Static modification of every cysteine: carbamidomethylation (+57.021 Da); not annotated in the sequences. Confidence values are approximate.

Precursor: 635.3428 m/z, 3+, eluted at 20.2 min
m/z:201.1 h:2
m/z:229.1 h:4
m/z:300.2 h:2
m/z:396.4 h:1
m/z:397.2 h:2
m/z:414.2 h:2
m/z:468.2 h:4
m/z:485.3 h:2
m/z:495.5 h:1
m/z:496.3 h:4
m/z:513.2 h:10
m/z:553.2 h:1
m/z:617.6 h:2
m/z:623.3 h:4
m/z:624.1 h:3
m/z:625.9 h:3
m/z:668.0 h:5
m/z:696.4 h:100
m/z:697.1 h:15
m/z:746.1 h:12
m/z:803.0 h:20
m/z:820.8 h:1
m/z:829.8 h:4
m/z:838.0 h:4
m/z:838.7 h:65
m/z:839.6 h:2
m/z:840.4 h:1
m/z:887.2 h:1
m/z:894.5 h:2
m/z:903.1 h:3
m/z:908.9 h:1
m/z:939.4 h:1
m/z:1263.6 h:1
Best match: VEANVGAPQVAYKESITK (good, 90%)
Elemental formula: C84H138N22O28
Monoisotopic mass: 1903.0051 Da
Precursor error: +0.8 ppm
Cleavages seen: 7 of 17
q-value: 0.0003
From protein: Elongation factor G (fusA_2, A0A1F2PEN7)
Measured neutral mass: 1903.007 Da
Fragment assignments:
1263.6 y11
668.0 y12++
696.4 y13++
746.1 y14++
803.0 y15++
838.7 y16++
903.1 y17++
229.1 b2
300.2 b3
414.2 b4
513.2 b5
496.3 b5-NH3

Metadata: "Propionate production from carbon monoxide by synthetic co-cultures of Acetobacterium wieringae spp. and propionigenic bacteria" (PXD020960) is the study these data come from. The study's record names Acetobacterium wieringae and Anaerotignum neopropionicum DSM 3847. Conditions of this sample: strain: Acetobacterium wieringae strain JM + Anaerotignum neopropionicum DSM 3847; material: cell pellet; treatment: carbon monoxide with 20 mM acetate; medium: basal medium with 1 mM formate, 0.1 g/L yeast extract, 20 mM acetate, CO/N2/CO2 (50:30:20) headspace; time: day 4; extract: SDS lysate, in-gel trypsin digest; fraction: gel slice 1. Protease: trypsin. MS instrument: LTQ Orbitrap | fragmentation: CID. Fragment tolerance: 0.5 m/z.